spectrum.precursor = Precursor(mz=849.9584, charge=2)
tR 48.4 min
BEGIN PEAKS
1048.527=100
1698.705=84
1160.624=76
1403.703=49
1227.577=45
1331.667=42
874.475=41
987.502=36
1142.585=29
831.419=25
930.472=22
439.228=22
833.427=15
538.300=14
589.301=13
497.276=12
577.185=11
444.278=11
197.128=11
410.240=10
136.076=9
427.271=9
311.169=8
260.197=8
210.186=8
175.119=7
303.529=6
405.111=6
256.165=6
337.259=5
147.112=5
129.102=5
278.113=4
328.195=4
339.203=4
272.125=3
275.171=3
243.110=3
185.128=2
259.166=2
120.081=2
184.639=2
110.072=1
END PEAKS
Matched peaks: 147.112 y1 | 260.197 y2 | 1048.527 y9 | 1403.703 y12 | 197.128 b2 | 410.240 b4 | 538.300 b5 | 1227.577 b11 | 129.102 y1-H2O | 930.472 y8-NH3 | 311.169 int. PVN | 405.111 int. C[Carbamidomethyl]ED | 439.228 int. PVNQ
Rank 1: VPVNQITAC[Carbamidomethyl]EDVILK
Assignment confidence: almost certain, 99%
Matched intensity: 39%
Backbone bonds with an ion: 8 of 14
Source protein: ATP synthase subunit alpha (atpA, Q96550)
Protein positions: 519-533
Taxon: Chlamydomonas reinhardtii
Precursor neutral mass: 1697.902 Da
Order taken from the database: V1-P2, T7-D11, V12-I13

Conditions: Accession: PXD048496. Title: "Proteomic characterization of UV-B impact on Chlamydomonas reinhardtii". The material is from Chlamydomonas reinhardtii. Experimental condition: material: cells, membrane-enriched pellet; treatment: control (UV-B blocked); time: 16 h; medium: High Salt Medium. The proteins were cleaved with trypsin. Mass spectrometer used: Q Exactive HF.